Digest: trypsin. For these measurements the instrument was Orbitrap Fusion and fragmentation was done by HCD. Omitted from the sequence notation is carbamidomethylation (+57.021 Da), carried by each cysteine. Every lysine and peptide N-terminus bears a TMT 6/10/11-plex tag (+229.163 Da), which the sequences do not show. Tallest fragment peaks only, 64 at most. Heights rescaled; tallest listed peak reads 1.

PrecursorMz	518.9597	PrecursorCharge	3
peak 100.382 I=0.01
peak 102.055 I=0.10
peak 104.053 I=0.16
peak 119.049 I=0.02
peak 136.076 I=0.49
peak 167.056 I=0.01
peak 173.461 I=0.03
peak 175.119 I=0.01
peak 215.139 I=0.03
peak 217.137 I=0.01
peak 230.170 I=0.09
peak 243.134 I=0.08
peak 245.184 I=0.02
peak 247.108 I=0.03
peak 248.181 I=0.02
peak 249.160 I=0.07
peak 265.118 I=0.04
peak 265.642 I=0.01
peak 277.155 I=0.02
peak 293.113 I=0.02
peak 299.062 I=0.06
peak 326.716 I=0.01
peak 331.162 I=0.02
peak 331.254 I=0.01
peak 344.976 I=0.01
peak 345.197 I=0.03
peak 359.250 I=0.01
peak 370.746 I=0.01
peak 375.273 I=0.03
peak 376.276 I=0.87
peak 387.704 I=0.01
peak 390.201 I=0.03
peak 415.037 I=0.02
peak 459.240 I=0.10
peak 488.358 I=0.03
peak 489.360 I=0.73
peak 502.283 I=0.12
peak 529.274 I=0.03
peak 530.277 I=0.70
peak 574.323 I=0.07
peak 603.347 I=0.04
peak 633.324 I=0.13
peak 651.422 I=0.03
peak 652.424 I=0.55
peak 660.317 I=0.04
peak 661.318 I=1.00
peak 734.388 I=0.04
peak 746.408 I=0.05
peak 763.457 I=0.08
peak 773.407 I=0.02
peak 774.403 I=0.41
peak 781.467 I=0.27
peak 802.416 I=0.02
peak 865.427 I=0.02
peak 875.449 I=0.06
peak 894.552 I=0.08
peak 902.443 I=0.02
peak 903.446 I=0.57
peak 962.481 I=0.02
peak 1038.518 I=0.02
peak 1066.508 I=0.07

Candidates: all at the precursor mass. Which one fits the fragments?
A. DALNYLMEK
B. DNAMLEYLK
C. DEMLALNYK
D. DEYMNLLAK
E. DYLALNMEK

DNAMLEYLK, option B. Per candidate, the matched b and y ions number 2 for A, 14 for B, 2 for C, 2 for D and 2 for E.

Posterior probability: 99%
What each peak is:
| m/z | ion |
|---|---|
| 376.276 | y(1) |
| 489.360 | y(2) |
| 245.184 | y(2)(2+) |
| 652.424 | y(3) |
| 326.716 | y(3)(2+) |
| 781.467 | y(4) |
| 894.552 | y(5) |
| 345.197 | b(1) |
| 459.240 | b(2) |
| 530.277 | b(3) |
| 661.318 | b(4) |
| 774.403 | b(5) |
| 903.446 | b(6) |
| 1066.508 | b(7) |
| 359.250 | y(1)-NH3 |
| 763.457 | y(4)-H2O |
| 502.283 | a(3) |
| 633.324 | a(4) |
| 746.408 | a(5) |
| 875.449 | a(6) |
| 1038.518 | a(7) |
| 215.139 | int LE-CO |
| 243.134 | int LE |
| 249.160 | int YL-CO |
| 265.118 | int EY-CO |
| 277.155 | int YL |
| 293.113 | int EY |
| 102.055 | E immonium |
| 104.053 | M immonium |
| 136.076 | Y immonium |
| 230.170 | cleaved tag |